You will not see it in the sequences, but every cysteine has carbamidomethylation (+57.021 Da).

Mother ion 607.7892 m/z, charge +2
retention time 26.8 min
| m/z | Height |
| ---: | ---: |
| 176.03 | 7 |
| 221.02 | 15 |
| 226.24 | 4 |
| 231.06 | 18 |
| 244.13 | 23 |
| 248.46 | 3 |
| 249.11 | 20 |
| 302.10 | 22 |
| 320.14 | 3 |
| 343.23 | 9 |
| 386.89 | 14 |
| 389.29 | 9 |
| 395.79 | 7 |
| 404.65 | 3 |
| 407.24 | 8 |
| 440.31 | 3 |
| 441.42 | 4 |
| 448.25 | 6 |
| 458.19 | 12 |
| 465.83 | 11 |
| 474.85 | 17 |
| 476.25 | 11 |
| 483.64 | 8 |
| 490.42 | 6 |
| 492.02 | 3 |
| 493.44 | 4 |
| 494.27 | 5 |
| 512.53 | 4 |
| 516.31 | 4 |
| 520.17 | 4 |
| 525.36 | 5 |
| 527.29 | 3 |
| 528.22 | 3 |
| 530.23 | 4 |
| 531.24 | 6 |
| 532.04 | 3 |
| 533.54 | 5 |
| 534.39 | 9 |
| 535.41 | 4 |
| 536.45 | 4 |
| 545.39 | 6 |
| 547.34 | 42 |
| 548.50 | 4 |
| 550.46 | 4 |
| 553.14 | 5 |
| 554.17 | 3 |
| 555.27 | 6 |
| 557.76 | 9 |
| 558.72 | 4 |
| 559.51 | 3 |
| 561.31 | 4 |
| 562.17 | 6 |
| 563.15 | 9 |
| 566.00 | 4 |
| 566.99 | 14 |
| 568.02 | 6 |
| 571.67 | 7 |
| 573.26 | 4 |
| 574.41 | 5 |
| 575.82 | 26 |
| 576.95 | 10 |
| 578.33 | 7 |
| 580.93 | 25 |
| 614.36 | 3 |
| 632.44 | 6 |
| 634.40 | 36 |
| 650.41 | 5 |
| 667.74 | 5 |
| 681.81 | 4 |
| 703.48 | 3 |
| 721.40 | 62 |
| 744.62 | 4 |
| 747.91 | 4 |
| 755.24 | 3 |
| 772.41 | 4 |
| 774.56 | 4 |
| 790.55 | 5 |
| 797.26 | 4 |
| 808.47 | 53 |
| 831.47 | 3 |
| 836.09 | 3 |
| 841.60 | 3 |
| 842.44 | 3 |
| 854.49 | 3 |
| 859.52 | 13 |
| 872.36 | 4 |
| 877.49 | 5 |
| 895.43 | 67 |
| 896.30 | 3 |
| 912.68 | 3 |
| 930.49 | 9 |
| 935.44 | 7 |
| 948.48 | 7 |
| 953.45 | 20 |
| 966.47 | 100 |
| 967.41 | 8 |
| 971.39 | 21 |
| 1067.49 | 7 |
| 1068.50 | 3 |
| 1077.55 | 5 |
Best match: FTASSSSGM[+15.9949]VPK (confident)
Mods: oxidation on M9; Formula: C51H83N13O19S; Mass error: -0.9 ppm; Measured neutral mass: 1213.564 Da; Residues whose order the peaks leave open: none
Fragment matches:
a2 221.02
b2-H2O 231.06
y2 244.13
b2 249.11
b3-H2O 302.10
b3 320.14
y3 343.23
b4-H2O 389.29
b4 407.24
y10-H2O²⁺ 474.85
b5-H2O 476.25
y4 490.42
b5 494.27
y5-NH3 530.23
y11²⁺ 534.39
y5 547.34
y5+i 548.50
y6 634.40
y7 721.40
y8 808.47
b9 872.36
y9-H2O 877.49
y9 895.43
y9+i 896.30
y10-H2O 948.48
b10-H2O 953.45
y10 966.47
y10+i 967.41
b10 971.39
y11 1067.49
b11 1068.50

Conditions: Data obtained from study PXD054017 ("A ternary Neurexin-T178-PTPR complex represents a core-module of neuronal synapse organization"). The study's record names Mus musculus and Rattus norvegicus. The peptides come from proteins digested with trypsin. Fragment m/z values are accurate only to about 0.5.